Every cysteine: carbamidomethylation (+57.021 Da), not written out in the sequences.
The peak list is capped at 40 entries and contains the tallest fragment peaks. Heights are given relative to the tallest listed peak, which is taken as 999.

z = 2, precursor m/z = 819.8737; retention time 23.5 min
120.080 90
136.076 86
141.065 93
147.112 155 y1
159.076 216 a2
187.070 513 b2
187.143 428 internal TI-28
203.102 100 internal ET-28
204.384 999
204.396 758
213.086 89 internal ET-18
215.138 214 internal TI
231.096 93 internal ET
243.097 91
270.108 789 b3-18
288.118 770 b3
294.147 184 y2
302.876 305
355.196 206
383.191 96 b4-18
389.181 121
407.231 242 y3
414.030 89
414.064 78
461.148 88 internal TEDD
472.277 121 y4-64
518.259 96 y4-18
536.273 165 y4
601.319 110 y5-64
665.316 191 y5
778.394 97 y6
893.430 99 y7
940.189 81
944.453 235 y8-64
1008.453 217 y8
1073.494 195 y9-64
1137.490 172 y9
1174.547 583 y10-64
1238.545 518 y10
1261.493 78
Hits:
#1 GETITEDDIEELM[Oxidation]K: very high
Precursor mass error: -0.8 ppm
Matched intensity: 69%
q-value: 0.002
Cleavage: one end was not made by the enzyme
Residues the ladder does not order: G1-E2

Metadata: The biological source of the sample is Mus musculus. Sample conditions: genotype: wild type; treatment: anti-MCCA antibody pull-down. Digestion of the proteins employed trypsin. How were the spectra acquired? On Q Exactive, using HCD.